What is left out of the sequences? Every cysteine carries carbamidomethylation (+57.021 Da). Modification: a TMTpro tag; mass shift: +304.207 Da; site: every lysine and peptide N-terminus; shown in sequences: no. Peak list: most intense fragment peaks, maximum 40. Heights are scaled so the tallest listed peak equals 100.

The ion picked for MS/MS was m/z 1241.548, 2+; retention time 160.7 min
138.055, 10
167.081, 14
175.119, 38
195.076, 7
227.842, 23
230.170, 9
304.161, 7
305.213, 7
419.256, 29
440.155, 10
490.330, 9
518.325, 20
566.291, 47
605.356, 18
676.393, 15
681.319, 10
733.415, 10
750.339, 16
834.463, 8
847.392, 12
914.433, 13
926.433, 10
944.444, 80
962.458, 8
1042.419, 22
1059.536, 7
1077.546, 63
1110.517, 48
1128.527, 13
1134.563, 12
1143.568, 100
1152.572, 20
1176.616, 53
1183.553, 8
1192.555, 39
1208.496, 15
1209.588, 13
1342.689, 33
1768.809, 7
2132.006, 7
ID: NVSAGTQDVPS(+79.97)PPS(+79.97)DYVER, almost certain
Modifications: phosphorylation on S11 and phosphorylation on S14 | Formula: C93[13C]7H159N25[15N]2O42P2 | Monoisotopic mass: 2481.0787 Da | Share of listed intensity explained: 63% | Protein match: Occludin (OCLN, Q16625) | Position in protein: 300-318 | Organism: Homo sapiens | Neutral mass: 2481.081 Da | Order not shown by the fragments: Q7-D8, P10-S11, P12-S14, Y16-V17
Explained peaks: y1+ at 175.119, y2+ at 304.161, intact tag at 305.213, b1+ at 419.256, a2+ at 490.330, b2+ at 518.325, y4+ at 566.291, b3+ at 605.356, b4+ at 676.393, y5+ at 681.319, b5+ at 733.415, y6-H3PO4+ at 750.339, b6+ at 834.463, y7-H3PO4+ at 847.392, y8-H3PO4+ at 944.444, y8+ at 1042.419, b8-H2O+ at 1059.536, b8+ at 1077.546, b9+ at 1176.616, prec-H3PO4++ at 1192.555, y10-H3PO4+ at 1208.496, b11-H3PO4+ at 1342.689

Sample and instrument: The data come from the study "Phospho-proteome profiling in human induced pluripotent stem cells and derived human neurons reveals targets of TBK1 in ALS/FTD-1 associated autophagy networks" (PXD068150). The sample analysed here came from Homo sapiens. Experimental condition: method: TMTpro 18-plex, Orbitrap HCD MS2. Digestion was done with trypsin. Dissociation method: HCD.